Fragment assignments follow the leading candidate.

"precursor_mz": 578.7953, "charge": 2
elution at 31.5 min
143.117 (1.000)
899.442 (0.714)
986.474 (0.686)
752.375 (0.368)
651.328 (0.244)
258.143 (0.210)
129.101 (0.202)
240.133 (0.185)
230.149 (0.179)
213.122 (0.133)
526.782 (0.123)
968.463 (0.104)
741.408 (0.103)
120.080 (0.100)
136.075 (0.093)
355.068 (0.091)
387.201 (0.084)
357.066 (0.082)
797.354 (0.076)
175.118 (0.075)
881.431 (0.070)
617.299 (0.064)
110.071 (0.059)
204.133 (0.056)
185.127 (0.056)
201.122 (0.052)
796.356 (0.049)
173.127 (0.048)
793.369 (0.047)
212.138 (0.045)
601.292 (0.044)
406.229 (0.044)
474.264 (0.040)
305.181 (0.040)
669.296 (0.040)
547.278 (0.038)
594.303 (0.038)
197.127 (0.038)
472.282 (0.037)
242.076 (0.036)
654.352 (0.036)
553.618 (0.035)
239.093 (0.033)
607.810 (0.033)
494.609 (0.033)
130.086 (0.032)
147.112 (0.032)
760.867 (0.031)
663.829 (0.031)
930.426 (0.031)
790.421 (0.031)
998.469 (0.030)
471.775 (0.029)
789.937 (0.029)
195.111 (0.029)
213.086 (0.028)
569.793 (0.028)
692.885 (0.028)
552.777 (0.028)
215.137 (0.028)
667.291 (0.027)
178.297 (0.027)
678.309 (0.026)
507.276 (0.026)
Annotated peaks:
120.080 immonium F
129.101 y1-H2O
130.086 y1-NH3
143.117 a1
147.112 y1
204.133 y2
230.149 a2
240.133 b2-H2O
258.143 b2
305.181 y3
387.201 b3-H2O
406.229 y4
507.276 y5
569.793 precursor-H2O 2+
594.303 y6
651.328 y7
752.375 y8
881.431 y9-H2O
899.442 y9
968.463 y10-H2O
986.474 y10
Candidates, best first:
1) [+57.0215]-ISFTGSTTTGK | more likely than not, 80%
Neutral mass: 1155.576 Da

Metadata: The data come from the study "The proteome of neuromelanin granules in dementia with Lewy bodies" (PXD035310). The sample comes from Homo sapiens. Exploratory study of the proteome of neuromelanin granules and the surrounding substantia nigra tissue, isolated by laser microdissection from post-mortem brains of dementia with Lewy bodies cases and healthy controls. Global label-free data-dependent proteomics was validated by targeted parallel reaction monitoring. The peptides result from digestion with trypsin. MS/MS on Orbitrap Fusion Lumos, fragmentation by HCD.